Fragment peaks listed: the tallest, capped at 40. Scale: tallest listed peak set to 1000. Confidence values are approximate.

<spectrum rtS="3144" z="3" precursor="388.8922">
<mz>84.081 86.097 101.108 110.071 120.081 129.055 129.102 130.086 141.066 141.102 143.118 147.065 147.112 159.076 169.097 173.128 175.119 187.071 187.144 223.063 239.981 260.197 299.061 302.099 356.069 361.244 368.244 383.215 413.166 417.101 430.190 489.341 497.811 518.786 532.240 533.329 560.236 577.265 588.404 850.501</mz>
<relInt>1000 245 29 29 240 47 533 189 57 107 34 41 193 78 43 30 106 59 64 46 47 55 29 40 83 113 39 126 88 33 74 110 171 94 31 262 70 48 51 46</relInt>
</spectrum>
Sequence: KGEDFVKTLK, probability 99%
PTMs: none
Intensity explained: 72%
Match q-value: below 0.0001
From protein: Malate dehydrogenase, mitochondrial (MDH2, P40926)
Location: 329-338
Residues the ladder does not order: G2-E3
Fragment annotation: immonium K-NH3 84.081; immonium L/I 86.097; a1 101.108; immonium F 120.081; y1-H2O 129.102; y1-NH3 130.086; y1 147.112; b2-NH3 169.097; y2 260.197; int GED 302.099; y3 361.244; y6^2 368.244; precursor-NH3^3 383.215; b4-NH3 413.166; b4 430.190; y4 489.341; y9^2 518.786; b5-NH3 560.236; b5 577.265; y5 588.404; y7 850.501

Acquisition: Species in the dataset: Homo sapiens and Mus musculus. The peptides come from proteins digested with trypsin. The data come from Q Exactive.